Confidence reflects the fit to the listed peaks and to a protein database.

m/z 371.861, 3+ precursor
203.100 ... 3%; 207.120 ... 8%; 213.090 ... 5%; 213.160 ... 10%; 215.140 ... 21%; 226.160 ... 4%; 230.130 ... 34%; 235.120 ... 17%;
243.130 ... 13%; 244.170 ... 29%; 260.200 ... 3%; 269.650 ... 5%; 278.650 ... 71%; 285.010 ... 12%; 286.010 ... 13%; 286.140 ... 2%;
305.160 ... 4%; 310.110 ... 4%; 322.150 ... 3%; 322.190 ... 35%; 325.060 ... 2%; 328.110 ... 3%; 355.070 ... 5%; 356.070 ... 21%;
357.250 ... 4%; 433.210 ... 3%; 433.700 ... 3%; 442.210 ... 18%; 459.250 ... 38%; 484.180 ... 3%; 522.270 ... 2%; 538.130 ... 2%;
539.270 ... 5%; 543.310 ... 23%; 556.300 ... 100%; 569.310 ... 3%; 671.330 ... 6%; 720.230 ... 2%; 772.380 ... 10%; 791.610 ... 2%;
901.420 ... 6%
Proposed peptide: VLETDPHFR
Estimated confidence: 0.99
PTMs: none
Monoisotopic mass: 1112.5615 Da
Explained intensity: 64%
Backbone bonds with an ion: 6 of 8
Taxon: Rattus norvegicus
Neutral mass: 1112.561 Da
Peptide ends: one end was not made by the enzyme
Residues whose order the peaks leave open: V1-L2, F8-R9
What each peak is: 322.190 -> y2; 459.250 -> y3; 230.130 -> y3^2; 556.300 -> y4; 278.650 -> y4^2; 671.330 -> y5; 772.380 -> y6; 901.420 -> y7; 213.160 -> b2; 305.160 -> y2-NH3; 539.270 -> y4-NH3; 442.210 -> y7-H2O^2; 213.090 -> internal DP; 235.120 -> internal PH

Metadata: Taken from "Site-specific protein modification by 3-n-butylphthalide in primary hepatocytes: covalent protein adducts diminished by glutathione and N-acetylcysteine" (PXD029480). Origin (species): Rattus norvegicus. Proteolytic enzyme: trypsin. MS used: Q Exactive HF-X.